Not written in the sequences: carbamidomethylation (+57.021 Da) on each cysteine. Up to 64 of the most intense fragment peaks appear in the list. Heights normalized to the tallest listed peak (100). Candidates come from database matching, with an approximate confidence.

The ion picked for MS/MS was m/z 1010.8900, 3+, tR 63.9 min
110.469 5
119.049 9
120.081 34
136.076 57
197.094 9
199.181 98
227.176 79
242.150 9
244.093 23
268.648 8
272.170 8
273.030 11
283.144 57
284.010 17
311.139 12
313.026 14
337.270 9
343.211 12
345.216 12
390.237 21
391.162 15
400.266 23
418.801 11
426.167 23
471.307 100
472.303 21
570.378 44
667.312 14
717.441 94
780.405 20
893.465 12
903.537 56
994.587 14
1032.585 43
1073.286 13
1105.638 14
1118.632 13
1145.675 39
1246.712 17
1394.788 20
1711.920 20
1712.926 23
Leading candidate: IIYFDQILVNVGNFFTLESVFVAPRK picked at isotope +1
Reliability: high
Close rivals: none found
Modifications: none
Elemental formula: C146H221N33O37
Monoisotopic mass: 3028.6426 Da
Intensity explained: 81%
Bond coverage: 14 of 25
Protein's organism: Homo sapiens
Residues the ladder does not order: F4-Q6, L8-V9, N10-V11, G12-F15, S19-V20, P24-K26
Fragment annotation:
imm F: 120.08
imm Y: 136.08
a2: 199.18
b2: 227.18
QI internal: 242.15
DQ internal: 244.09
YF-CO internal: 283.14
YF internal: 311.14
b3: 390.24
FDQ internal: 391.16
y3: 400.27
YFD internal: 426.17
y4: 471.31
y5: 570.38
y6: 717.44
b6: 780.41
b7: 893.47
y8: 903.54
y9: 1032.59
b9: 1105.64
y10: 1145.68
y11: 1246.71
y15: 1711.92
y15 13C: 1712.93

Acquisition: Sample species: Homo sapiens. Digestion was done with trypsin. Fragmentation type: HCD.